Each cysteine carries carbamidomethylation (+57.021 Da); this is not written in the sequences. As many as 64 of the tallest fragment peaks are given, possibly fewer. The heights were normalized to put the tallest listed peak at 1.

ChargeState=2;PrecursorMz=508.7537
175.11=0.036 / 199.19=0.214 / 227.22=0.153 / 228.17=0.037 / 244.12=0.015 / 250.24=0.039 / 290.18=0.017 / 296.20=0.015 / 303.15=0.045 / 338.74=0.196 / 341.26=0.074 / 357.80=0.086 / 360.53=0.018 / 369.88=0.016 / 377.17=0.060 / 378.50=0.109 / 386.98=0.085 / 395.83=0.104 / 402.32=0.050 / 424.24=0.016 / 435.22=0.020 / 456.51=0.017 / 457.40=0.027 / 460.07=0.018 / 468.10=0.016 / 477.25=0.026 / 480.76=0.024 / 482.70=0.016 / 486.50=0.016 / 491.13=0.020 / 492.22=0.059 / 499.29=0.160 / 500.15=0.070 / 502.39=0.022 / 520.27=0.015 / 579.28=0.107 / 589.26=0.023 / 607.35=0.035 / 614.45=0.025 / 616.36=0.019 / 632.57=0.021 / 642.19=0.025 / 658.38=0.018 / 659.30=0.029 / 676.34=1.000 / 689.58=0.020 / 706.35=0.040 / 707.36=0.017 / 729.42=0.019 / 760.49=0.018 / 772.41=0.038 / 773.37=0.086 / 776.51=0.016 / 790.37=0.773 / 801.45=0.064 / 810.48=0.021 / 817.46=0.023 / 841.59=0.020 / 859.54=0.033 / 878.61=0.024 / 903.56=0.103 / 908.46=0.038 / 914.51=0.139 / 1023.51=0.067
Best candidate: LLNPSDSDR (almost certain)
Mods: none | Chemical formula: C41H69N13O17 | Precursor mass error: -0.6 ppm | Bond coverage: 8 of 8 | Precursor neutral mass: 1015.493 Da
Peak assignments: 175.11 is y1, 199.19 is a2, 227.22 is b2, 290.18 is y2, 338.74 is y6^2+, 341.26 is b3, 377.17 is y3, 386.98 is y7-H2O^2+, 395.83 is y7^2+, 492.22 is y4, 579.28 is y5, 659.30 is y6-NH3, 676.34 is y6, 772.41 is y7-H2O, 773.37 is y7-NH3, 790.37 is y7, 903.56 is y8

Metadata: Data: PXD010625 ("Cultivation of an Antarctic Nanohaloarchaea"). Proteins were digested with trypsin. Instrument used: Orbitrap Fusion Lumos. The fragment scans are low resolution (about ±0.5 m/z).